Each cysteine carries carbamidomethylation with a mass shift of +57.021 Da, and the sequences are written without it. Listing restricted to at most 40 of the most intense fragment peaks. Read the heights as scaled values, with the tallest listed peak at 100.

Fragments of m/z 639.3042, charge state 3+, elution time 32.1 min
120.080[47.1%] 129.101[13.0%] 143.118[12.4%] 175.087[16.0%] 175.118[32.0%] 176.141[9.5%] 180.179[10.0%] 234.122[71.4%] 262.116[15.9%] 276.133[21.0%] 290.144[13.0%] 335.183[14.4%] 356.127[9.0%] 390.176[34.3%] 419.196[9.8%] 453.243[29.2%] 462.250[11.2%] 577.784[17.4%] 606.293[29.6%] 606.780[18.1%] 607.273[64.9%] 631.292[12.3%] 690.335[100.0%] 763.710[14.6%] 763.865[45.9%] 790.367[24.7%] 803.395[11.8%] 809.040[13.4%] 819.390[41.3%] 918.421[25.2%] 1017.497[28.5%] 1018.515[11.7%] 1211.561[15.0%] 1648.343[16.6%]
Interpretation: NFQFPAGHVQGQSVEDR
Match probability: 0.99
Chemical formula: C83H122N26O27; Calculated monoisotopic mass: 1914.8973 Da; Precursor mass error: -3.4 ppm; Intensity explained: 67%; Bond coverage: 11 of 16; Protein: Uncharacterized protein (B0001.2, Q17411); Residues: 270-286; Stretches of unproven order: N1-F2, P5-A6, G11-V14
Ion assignments:
120.080 → immonium F
175.118 → y_1+
234.122 → a_2+
262.116 → b_2+
276.133 → int FQ
290.144 → y_2+
390.176 → b_3+
419.196 → y_3+
577.784 → y_10++
606.293 → y_11++
690.335 → y_13++
763.865 → y_14++
790.367 → y_7+
819.390 → y_15-NH3++
918.421 → y_8+
1017.497 → y_9+
1211.561 → y_11+

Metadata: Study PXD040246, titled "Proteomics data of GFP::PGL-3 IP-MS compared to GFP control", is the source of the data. The sample material stems from Caenorhabditis elegans. Recorded for this sample: material: embryos; treatment: heat stress (26 °C); extract: GFP-Trap immunoprecipitation. Enzyme: trypsin. Mass spectrometer Orbitrap Exploris 480, fragmentation HCD.